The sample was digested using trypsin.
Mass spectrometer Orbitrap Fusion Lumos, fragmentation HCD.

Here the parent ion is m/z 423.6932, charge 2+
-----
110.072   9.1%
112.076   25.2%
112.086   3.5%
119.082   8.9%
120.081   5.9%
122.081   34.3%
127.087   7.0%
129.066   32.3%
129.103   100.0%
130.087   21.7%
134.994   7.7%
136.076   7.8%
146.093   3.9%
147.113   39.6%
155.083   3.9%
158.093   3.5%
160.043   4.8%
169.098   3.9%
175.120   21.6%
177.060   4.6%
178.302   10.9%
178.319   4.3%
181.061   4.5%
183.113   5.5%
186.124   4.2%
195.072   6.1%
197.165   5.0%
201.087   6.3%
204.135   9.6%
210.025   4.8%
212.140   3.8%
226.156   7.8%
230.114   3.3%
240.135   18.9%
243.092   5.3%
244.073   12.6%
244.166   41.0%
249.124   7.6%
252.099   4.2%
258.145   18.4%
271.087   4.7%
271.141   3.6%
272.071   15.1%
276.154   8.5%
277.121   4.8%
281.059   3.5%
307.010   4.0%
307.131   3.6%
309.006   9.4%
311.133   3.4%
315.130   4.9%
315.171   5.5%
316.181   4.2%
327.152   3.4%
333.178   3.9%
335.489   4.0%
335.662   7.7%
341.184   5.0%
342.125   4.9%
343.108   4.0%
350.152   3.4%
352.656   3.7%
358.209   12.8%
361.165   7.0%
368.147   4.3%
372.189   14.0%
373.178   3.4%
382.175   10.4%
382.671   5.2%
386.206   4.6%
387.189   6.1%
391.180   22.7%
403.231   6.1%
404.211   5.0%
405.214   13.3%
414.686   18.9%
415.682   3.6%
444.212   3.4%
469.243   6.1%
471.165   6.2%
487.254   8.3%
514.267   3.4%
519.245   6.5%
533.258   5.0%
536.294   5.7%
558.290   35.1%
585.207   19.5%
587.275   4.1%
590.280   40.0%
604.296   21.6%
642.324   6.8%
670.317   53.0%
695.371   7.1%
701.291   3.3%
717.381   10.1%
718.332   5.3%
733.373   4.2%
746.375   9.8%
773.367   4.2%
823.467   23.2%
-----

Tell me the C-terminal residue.
Lysine (K).

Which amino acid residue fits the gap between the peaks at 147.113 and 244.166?
The gap equals 97.053 and corresponds to proline (P), which has a residue mass of 97.053.

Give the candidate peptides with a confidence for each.
QC(cam)AENPK
Conf.: high

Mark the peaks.
129.103 is y1-H2O; 244.166 is y2; 147.113 is y1; 558.290 is y5; 130.087 is y1-NH3; 585.207 is b5-H2O; 414.686 is prec-H2O²⁺; 272.071 is b2-NH3; 358.209 is y3; 487.254 is y4; 226.156 is y2-H2O; 471.165 is b4-H2O; 469.243 is y4-H2O; 341.184 is y3-NH3; 342.125 is b3-H2O; 315.130 is internal-AEN; 271.087 is b2-H2O; 343.108 is b3-NH3; 701.291 is y6-NH3

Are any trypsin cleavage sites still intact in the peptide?
Missed sites: 0.

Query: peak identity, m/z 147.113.
m/z 147.113 is labelled y1, which refers to the last residue (K), charge 1+.